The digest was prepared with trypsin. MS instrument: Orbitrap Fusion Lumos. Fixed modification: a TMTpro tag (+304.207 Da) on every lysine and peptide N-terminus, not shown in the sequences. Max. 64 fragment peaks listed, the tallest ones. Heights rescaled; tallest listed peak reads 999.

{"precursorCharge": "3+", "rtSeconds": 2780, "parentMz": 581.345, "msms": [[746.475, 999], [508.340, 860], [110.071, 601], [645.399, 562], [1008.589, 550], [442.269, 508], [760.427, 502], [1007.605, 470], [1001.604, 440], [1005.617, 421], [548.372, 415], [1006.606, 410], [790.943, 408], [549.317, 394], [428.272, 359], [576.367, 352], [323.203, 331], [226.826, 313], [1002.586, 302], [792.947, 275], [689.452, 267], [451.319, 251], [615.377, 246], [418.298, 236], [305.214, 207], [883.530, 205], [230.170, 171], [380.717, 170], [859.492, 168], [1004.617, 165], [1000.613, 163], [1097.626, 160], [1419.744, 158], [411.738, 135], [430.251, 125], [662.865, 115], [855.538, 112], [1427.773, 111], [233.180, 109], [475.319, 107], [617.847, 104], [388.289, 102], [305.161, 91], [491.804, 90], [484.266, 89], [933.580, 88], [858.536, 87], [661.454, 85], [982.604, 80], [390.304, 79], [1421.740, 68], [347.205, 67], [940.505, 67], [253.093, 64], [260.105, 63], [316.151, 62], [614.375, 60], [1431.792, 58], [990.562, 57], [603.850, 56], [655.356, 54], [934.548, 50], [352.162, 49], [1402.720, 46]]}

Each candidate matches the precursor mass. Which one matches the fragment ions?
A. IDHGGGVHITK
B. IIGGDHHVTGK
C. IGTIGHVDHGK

Result: C, IGTIGHVDHGK. Matches among the b and y ions: 4 for A, 5 for B and 21 for C.

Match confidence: firm, 99%
Annotated peaks:
H immonium	110.071
int. DH	253.093
cleaved tag	305.214
y3^2	323.203
int. HVD	352.162
y4^2	380.717
a1	390.304
b1	418.298
y5^2	430.251
b6^2	442.269
y1	451.319
b2	475.319
b7^2	491.804
y2	508.340
a3	548.372
b8^2	549.317
b3	576.367
b9^2	617.847
y3	645.399
a4	661.454
y10^2	662.865
b4	689.452
b5	746.475
y4	760.427
a6	855.538
y5	859.492
b6	883.530
b7	982.604
b8	1097.626